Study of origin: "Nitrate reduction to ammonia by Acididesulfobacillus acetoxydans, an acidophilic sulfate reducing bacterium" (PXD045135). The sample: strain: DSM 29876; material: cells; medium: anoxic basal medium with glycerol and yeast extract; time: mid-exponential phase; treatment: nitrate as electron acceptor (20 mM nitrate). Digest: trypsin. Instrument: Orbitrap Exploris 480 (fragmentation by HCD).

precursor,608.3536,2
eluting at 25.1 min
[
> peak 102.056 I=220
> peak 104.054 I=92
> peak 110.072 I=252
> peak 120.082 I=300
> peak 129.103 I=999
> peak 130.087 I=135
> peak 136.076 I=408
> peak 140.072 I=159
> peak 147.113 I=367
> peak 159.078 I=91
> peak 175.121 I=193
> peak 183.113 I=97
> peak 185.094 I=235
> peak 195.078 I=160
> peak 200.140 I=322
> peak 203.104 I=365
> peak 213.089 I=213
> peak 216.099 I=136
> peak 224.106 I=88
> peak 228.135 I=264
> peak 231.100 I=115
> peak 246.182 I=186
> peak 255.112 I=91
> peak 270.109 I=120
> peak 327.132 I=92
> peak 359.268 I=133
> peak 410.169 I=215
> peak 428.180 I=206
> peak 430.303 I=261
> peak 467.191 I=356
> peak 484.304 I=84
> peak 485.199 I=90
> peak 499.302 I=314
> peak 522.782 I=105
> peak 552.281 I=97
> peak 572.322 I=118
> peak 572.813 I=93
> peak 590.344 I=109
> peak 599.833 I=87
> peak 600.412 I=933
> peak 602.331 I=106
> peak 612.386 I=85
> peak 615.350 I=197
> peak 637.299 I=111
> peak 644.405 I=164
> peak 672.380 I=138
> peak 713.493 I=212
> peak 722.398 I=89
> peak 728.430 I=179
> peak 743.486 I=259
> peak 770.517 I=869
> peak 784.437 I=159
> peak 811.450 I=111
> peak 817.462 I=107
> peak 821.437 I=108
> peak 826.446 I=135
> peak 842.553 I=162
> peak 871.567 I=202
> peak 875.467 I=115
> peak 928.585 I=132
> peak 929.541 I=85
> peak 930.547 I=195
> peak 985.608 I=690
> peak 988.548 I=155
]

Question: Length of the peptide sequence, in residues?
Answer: It has 13 residues.

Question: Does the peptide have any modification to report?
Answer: No modification to report.

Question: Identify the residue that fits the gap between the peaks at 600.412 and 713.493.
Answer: Delta = 113.081; match: leucine or isoleucine (L/I) (residue mass 113.084).

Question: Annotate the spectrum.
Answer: y_1 (147.113) | y_2 (246.182) | y_3 (359.268) | y_4 (430.303) | y_6 (600.412) | y_7 (713.493) | y_8 (770.517) | y_9 (871.567) | y_10 (928.585) | y_11 (985.608) | b_2 (231.100) | y_1-H2O (129.103) | y_1-NH3 (130.087) | y_11-H2O^2 (484.304) | b_2-H2O (213.089) | b_3-H2O (270.109) | b_4-H2O (327.132) | b_5-H2O (428.180) | b_6-H2O (485.199) | a_1 (102.056) | a_2 (203.104) | p-NH3^2 (599.833) | TG internal (159.078) | TGG internal (216.099) | GIG internal (228.135)

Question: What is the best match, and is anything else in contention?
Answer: ETGGTGIGLALVK (firm)